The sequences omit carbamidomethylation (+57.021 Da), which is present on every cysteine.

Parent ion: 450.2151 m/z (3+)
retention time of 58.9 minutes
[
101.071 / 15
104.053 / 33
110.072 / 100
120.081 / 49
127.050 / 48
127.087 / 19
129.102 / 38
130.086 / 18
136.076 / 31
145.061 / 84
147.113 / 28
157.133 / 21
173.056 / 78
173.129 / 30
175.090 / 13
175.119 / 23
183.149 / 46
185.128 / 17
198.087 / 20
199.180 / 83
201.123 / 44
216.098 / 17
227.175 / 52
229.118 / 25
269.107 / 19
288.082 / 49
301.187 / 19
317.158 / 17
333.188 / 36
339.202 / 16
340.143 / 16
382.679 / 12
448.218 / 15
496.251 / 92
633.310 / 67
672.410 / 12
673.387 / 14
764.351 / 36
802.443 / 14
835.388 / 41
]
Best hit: DGDLLAMHYTGR
Conf.: confident
Mods: none; Mass error: -0.5 ppm; Explained intensity: 69%; Bond coverage: 8 of 11; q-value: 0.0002; Residues the ladder does not order: D1-G2, T10-G11
Annotation: 175.119 y1 | 333.188 y3 | 496.251 y4 | 633.310 y5 | 317.158 y5(2+) | 764.351 y6 | 382.679 y6(2+) | 835.388 y7 | 173.056 b2 | 288.082 b3 | 145.061 a2 | 157.133 internal-LA-CO | 185.128 internal-LA | 199.180 internal-LL-CO | 201.123 internal-DL-CO | 227.175 internal-LL | 229.118 internal-DL | 269.107 internal-MH | 340.143 internal-AMH | 104.053 immonium M | 110.072 immonium H | 136.076 immonium Y

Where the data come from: Digestion protease: trypsin. The instrument was Q Exactive.